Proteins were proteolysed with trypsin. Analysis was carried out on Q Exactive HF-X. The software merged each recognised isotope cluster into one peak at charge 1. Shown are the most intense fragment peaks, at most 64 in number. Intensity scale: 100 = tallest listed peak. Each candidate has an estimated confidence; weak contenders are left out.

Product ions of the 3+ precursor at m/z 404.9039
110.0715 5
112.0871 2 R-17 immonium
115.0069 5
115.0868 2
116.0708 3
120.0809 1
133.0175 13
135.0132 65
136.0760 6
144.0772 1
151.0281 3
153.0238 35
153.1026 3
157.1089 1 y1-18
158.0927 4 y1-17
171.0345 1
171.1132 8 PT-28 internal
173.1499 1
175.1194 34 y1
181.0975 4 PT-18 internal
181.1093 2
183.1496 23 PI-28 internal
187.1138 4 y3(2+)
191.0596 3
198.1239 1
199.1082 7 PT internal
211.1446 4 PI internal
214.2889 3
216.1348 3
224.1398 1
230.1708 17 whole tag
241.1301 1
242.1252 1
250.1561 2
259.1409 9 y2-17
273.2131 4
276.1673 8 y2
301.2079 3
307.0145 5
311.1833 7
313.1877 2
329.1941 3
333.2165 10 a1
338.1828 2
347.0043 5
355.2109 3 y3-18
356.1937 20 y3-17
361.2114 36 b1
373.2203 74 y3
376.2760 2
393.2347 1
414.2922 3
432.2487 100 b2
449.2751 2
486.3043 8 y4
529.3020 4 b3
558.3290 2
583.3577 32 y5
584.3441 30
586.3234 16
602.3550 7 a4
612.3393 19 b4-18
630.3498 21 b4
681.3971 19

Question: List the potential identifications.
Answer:
  (tmt)-MAPTPIPTR 0.99

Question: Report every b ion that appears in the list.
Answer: b1, b2, b3 and b4.

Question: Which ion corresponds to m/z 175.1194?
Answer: The ion observed at m/z 175.1194 is y1. It represents the last residue (R), charge 1+.

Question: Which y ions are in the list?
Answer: y1, y2, y3, y4 and y5.

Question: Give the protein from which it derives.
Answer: Drebrin (DBN1, Q16643), residues 328 to 336.